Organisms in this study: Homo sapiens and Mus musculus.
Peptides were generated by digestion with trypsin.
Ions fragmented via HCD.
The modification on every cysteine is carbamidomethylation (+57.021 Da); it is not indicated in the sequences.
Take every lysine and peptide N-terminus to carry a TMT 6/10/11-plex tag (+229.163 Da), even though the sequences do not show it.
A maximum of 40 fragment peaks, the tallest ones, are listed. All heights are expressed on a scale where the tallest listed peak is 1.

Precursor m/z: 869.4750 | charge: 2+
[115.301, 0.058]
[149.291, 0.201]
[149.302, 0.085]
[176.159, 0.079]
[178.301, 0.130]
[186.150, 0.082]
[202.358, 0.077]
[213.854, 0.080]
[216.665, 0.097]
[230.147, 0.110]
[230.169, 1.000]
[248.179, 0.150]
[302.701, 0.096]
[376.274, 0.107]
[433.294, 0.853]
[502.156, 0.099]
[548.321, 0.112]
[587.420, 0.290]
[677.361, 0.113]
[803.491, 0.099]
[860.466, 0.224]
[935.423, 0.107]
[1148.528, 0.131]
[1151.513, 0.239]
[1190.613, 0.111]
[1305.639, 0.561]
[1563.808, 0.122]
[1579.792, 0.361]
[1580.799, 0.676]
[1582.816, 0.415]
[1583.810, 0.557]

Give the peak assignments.
whole tag (230.169) | y1+ (376.274) | y2+ (433.294) | y3+ (548.321) | b1+ (587.420) | y4+ (677.361) | b3+ (803.491) | parent-H2O++ (860.466) | y6+ (935.423) | y8+ (1151.513) | b6+ (1190.613) | b7+ (1305.639)

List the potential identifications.
KSEEEEDGK (prob. 0.99)